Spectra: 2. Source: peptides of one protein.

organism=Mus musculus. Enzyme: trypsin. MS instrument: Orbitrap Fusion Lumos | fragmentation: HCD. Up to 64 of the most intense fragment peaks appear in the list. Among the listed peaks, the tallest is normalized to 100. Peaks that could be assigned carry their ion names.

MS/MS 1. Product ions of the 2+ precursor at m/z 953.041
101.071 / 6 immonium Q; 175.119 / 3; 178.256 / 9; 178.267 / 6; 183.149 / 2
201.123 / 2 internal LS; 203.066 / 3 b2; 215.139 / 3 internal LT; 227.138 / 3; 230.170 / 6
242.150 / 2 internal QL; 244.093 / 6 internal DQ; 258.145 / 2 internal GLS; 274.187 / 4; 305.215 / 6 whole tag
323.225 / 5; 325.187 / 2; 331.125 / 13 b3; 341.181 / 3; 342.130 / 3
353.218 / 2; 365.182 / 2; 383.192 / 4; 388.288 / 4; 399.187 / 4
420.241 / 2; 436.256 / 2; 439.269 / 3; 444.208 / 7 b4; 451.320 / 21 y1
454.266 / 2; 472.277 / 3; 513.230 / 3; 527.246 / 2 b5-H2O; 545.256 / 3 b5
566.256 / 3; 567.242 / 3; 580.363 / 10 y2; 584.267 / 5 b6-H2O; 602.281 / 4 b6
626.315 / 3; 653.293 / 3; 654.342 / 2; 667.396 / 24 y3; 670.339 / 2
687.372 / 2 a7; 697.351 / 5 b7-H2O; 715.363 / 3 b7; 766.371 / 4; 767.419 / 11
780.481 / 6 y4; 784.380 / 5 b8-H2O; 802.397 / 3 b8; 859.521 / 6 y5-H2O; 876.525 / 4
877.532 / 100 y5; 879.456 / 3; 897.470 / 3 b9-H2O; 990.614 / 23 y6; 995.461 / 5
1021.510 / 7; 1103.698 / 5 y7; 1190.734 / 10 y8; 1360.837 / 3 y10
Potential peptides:
#1 SDQLTGLSLLPLSEK(+304.21) (0.90)

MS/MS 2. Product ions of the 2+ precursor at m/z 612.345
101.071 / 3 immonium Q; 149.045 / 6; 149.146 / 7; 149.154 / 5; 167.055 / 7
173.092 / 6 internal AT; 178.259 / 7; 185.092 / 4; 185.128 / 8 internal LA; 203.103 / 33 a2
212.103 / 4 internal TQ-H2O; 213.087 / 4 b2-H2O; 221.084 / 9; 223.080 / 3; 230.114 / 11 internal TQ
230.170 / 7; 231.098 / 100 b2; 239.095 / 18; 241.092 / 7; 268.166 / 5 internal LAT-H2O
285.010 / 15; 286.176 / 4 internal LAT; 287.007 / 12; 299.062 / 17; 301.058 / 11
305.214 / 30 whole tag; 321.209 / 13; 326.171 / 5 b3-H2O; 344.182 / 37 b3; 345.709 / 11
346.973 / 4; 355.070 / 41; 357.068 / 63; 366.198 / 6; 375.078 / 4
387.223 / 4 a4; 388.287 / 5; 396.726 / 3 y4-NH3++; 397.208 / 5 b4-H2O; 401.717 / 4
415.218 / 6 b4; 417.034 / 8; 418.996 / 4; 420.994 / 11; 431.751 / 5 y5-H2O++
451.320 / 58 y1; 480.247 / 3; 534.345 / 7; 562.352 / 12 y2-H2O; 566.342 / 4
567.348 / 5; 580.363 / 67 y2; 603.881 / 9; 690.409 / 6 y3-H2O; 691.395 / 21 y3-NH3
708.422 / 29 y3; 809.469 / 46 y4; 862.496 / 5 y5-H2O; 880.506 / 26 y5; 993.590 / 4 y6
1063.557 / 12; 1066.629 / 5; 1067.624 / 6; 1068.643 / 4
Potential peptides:
#1 TELATQEK(+304.21) (0.99)

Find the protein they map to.
Plectin (Plec, Q9QXS1).